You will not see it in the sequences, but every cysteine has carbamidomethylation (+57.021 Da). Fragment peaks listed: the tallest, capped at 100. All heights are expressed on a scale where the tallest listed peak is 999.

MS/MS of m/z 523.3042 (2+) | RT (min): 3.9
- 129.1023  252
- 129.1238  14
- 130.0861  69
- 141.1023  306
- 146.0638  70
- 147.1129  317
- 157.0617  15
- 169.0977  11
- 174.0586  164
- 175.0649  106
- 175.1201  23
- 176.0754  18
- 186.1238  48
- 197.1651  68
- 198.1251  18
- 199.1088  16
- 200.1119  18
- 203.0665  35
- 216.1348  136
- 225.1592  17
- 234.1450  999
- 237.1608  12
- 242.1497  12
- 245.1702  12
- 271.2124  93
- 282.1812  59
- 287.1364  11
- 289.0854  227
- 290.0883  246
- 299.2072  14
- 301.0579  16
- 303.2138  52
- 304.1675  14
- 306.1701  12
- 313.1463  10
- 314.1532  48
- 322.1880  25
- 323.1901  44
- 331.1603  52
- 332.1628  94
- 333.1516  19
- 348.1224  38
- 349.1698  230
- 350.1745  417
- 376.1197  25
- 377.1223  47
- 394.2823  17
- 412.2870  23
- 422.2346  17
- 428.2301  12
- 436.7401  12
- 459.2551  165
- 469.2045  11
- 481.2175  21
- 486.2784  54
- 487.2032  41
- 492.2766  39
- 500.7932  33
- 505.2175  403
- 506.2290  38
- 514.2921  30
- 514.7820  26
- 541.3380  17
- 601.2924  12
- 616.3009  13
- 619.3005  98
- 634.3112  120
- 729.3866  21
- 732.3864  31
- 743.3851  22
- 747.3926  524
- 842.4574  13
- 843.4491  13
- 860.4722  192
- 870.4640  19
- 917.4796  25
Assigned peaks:
175.1201 → y1
634.3112 → y6
747.3926 → y7
860.4722 → y8
459.2551 → y9++
186.1238 → b2
299.2072 → b3
412.2870 → b4
616.3009 → y6-H2O
729.3866 → y7-H2O
842.4574 → y8-H2O
843.4491 → y8-NH3
422.2346 → y8-NH3++
169.0977 → b2-NH3
282.1812 → b3-NH3
394.2823 → b4-H2O
271.2124 → a3
514.2921 → prec-H2O++
514.7820 → prec-NH3++
Possible identities:
  KGLIDSSGLR (near certain)
Formula: C44H80N14O15
Theoretical neutral mass: 1044.5928 Da
Precursor mass error: +1.0 ppm
Explained intensity: 21%
Organism: Mus musculus
Residues whose order the peaks leave open: D5-L9

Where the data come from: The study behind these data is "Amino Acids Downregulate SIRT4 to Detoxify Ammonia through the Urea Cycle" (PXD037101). The sample under study is from Mus musculus. Recorded for this sample: material: liver; extract: carbamyl-lysine peptide immunoenrichment. Protease: trypsin. Run on Orbitrap Fusion Lumos, fragmented with HCD.